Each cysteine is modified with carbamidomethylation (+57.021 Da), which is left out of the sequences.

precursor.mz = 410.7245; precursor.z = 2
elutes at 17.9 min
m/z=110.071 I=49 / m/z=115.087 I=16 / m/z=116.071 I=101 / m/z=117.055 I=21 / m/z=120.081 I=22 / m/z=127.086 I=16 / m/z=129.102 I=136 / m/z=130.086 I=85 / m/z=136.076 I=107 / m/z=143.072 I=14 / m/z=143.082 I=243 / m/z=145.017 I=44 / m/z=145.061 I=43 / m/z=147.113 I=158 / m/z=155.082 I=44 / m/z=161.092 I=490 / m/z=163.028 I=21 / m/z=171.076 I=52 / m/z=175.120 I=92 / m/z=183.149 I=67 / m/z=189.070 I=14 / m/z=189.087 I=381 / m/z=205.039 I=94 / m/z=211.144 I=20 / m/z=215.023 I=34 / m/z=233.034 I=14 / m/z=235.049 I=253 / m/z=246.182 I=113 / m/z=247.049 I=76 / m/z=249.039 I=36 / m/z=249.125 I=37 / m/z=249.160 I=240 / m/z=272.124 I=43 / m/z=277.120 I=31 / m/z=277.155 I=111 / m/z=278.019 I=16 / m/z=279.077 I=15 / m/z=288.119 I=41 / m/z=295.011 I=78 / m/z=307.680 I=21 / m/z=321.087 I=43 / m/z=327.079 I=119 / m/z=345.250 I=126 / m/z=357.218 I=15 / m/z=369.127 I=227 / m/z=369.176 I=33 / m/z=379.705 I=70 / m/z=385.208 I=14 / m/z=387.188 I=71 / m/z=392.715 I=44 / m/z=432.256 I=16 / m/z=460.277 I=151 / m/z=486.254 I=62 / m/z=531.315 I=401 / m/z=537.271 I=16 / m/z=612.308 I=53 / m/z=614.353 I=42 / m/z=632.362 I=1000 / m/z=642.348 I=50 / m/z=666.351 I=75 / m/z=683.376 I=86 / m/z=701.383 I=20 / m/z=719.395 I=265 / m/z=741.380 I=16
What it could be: {"TSTADVVK": 0.99}
Molecular formula: C34H61N9O14
Theoretical neutral mass: 819.4338 Da
Precursor mass error: +0.8 ppm
Matched intensity: 56%
Bond coverage: 7 of 7
Species: Homo sapiens
Observed mass: 819.434 Da
Residues the ladder does not order: none
Assignments: 129.10 y1-H2O, 130.09 y1-NH3, 147.11 y1, 161.09 a2, 171.08 b2-H2O, 189.09 b2, 246.18 y2, 272.12 b3-H2O, 288.12 int. TAD, 307.68 y6-H2O++, 345.25 y3, 385.21 int. ADVV, 387.19 int. TADV, 460.28 y4, 531.32 y5, 614.35 y6-H2O, 632.36 y6, 701.38 y7-H2O, 719.40 y7

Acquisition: Sample: Homo sapiens. Tandem mass spectra were obtained by HCD.